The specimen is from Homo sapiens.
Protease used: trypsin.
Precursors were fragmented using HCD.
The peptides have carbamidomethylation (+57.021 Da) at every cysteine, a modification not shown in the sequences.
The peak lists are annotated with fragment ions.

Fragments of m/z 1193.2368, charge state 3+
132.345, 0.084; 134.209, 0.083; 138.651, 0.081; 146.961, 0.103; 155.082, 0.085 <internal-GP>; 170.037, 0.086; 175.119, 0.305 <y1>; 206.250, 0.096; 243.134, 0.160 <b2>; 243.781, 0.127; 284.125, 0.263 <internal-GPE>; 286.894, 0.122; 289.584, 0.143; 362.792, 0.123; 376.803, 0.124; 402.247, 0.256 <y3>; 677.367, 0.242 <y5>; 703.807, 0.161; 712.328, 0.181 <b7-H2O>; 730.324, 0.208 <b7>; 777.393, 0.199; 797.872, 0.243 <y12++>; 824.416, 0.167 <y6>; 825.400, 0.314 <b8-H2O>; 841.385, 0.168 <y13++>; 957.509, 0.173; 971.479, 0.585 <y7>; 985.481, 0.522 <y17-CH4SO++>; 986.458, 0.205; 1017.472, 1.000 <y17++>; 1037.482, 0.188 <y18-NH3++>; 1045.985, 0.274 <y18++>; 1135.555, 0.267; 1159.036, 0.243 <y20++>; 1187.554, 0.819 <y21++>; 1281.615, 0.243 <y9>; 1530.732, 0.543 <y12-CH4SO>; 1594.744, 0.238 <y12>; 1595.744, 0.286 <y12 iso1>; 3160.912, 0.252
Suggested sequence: LELSDGDLLTFGPEGPPGTSPSEFYFM(+15.99)FQQVR
Confidence: 0.90
PTMs: oxidation on M27
Formula: C163H237N37O52S
Monoisotopic mass: 3576.6759 Da
Mass error: +3.5 ppm
Share of listed intensity explained: 76%
Cleavages seen: 14 of 31
Protein: Transcription factor 19 (TCF19, Q9Y242)
Position in protein: 94-125
Species: Homo sapiens